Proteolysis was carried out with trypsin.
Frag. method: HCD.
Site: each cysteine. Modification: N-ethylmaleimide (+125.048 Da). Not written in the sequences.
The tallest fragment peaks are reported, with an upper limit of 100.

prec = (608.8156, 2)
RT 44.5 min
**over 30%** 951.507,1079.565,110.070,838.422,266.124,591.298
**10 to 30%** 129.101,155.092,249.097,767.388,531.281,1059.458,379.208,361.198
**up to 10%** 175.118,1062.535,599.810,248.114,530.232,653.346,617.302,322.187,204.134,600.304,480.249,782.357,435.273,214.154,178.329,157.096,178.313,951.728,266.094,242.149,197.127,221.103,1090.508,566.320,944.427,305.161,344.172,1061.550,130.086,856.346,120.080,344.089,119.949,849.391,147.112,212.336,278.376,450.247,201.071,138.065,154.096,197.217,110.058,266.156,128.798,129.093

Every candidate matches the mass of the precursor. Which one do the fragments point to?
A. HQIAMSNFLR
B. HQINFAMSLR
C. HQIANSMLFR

It's C: HQIANSMLFR.

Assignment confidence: confident
What each peak is:
mz,ion
175.12,y1
322.19,y2
435.27,y3
566.32,y4
653.35,y5
767.39,y6
838.42,y7
951.51,y8
1079.57,y9
266.12,b2
379.21,b3
450.25,b4
782.36,b7
305.16,y2-NH3
1061.55,y9-H2O
1062.54,y9-NH3
531.28,y9-H2O 2+
248.11,b2-H2O
249.10,b2-NH3
361.20,b3-H2O
599.81,precursor-H2O 2+
600.30,precursor-NH3 2+
214.15,int. QI-CO
242.15,int. QI
110.07,imm(H)
120.08,imm(F)